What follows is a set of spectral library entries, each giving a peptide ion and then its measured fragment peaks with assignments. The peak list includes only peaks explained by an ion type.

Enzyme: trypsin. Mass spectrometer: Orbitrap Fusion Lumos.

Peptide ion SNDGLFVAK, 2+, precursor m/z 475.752
<peaks>
> 120.08 | 100 immonium F
> 129.10 | 93 y1-H2O
> 130.09 | 28 y1-NH3
> 147.11 | 56 y1
> 174.09 | 11 a2
> 185.06 | 25 b2-NH3
> 200.14 | 13 y2-H2O
> 201.12 | 19 y2-NH3
> 202.08 | 36 b2
> 218.15 | 72 y2
> 219.15 | 23 FV-CO internal
> 230.08 | 7 ND internal
> 247.15 | 9 FV internal
> 261.16 | 8 LF internal
> 286.14 | 21 DGL internal
> 300.08 | 10 b3-NH3
> 317.11 | 8 b3
> 317.22 | 30 y3
> 318.18 | 18 GLF internal
> 357.11 | 19 b4-NH3
> 433.21 | 18 DGLF internal
> 464.29 | 51 y4
> 470.19 | 7 b5-NH3
> 577.37 | 13 y5
> 634.39 | 38 y6
> 749.42 | 44 y7
> 846.44 | 9 y8-NH3
</peaks>
Estimated probability: 0.99